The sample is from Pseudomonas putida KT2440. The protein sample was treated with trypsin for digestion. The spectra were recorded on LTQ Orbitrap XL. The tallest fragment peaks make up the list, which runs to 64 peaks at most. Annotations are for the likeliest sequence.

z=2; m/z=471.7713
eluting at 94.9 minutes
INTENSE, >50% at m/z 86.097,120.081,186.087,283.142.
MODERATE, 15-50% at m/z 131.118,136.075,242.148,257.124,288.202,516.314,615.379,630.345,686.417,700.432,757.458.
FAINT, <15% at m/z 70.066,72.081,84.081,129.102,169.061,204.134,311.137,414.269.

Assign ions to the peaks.
86.097	imm L/I
186.087	b2
288.202	y2
615.379	y5
516.314	y4
257.124	b3
242.148	internal-AAV
686.417	y6
757.458	y7
311.137	b4-NH3
169.061	b2-NH3
72.081	imm V

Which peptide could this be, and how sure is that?
ANAAVIDLR
Estimated confidence: confident, 99%
Alternative assignments: none in contention

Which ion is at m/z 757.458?
mz=757.458; ion=y7; description=the last 7 residues (AAVIDLR), charge 1+

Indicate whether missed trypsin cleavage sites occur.
It has none.

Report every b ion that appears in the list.
b2 and b3.

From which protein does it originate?
DUF2333 family protein (PP_0564, Q88QD0), residues 348 to 356.